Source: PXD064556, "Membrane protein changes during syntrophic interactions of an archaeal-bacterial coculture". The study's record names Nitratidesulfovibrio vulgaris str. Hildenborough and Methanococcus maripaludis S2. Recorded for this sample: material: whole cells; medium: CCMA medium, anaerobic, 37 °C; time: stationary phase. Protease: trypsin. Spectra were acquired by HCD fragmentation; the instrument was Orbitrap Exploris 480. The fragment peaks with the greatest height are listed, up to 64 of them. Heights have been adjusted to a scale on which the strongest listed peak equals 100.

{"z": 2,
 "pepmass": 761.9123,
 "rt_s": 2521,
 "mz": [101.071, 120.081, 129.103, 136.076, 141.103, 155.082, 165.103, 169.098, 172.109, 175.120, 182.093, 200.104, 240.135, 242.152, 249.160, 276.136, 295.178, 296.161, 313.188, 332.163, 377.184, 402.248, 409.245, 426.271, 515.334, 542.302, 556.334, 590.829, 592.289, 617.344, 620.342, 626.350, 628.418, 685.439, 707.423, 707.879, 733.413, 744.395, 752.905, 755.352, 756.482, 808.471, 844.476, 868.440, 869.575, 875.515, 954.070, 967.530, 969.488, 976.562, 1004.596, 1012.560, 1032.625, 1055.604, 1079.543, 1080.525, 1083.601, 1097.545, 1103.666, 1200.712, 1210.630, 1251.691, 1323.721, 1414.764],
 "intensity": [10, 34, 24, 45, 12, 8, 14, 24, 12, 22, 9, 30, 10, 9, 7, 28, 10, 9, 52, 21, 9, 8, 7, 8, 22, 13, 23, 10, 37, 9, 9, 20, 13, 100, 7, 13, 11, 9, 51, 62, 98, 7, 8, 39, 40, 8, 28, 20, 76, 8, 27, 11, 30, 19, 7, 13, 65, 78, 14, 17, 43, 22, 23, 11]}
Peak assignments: 101.071 = a1, 136.076 = Imm-Y, 172.109 = a2, 175.120 = y1, 182.093 = b2-H2O, 200.104 = b2, 242.152 = int LQ, 295.178 = b3-H2O, 296.161 = b3-NH3, 313.188 = b3, 409.245 = b4-NH3, 426.271 = b4, 592.289 = y6, 752.905 = prec-H2O++, 755.352 = y7, 868.440 = y8, 969.488 = y9, 1079.543 = y10-H2O, 1080.525 = y10-NH3, 1097.545 = y10, 1210.630 = y11, 1323.721 = y12
Rank 1: QALLQTLYGMASAR (confidence 0.99)
Modified residues: none
Molecular formula: C66H111N19O20S
Calculated monoisotopic mass: 1521.7973 Da
Share of listed intensity explained: 42%
Protein: GAK system CofD-like protein (DVU_1087, Q72D43)
Protein positions: 106-119
Organism: Nitratidesulfovibrio vulgaris
Observed mass: 1521.810 Da
Likely also present: FQTPTRLPAAPAYLAGIINLR, 3+, precursor 761.78. Ions: 276.136 = b2, 377.184 = b3, 402.248 = y3, 515.334 = y4, 628.418 = y5, 685.439 = y6, 844.476 = b7, 1012.560 = b9, 1032.625 = y9, 1083.601 = b10, 1103.666 = y10, 1200.712 = y11, 1251.691 = b12